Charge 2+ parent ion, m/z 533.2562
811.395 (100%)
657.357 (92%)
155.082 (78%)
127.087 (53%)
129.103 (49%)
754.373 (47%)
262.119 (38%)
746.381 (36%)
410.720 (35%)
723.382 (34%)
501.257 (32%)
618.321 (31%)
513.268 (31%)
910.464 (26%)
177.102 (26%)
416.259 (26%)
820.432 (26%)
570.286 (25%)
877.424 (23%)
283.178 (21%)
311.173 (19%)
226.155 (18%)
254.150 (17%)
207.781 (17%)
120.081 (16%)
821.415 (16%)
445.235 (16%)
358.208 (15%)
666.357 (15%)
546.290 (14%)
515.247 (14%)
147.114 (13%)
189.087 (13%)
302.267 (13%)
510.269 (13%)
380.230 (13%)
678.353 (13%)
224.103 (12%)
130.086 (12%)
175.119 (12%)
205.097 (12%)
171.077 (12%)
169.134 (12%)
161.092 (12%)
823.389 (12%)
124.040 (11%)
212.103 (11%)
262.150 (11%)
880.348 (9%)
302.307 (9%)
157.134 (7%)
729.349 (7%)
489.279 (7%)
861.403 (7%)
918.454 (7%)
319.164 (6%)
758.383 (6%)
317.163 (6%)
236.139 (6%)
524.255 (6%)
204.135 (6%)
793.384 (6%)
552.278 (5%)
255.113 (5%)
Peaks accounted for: 746.381 is y6; 618.321 is y5; 877.424 is y7; 189.087 is b2; 175.119 is y1; 171.077 is b2-H2O; 161.092 is a2; 262.150 is y2; 729.349 is y6-NH3; 489.279 is y4; 236.139 is y4-H2O++
Hits:
1) STMQELNSR (prob. 90%)
Modified residues: none
Calculated mass: 1064.4921 Da
Mass error: +5.4 ppm
Intensity explained: 13%
Precursor neutral mass: 1064.498 Da
Order not fixed by the main ion series: S1-T2, L6-N7

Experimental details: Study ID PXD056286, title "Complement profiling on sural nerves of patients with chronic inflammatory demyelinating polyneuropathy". The sample originates from Homo sapiens. Sample conditions: material: sural nerve. Digest: trypsin. Precursors were fragmented using HCD; instrument: Q Exactive HF.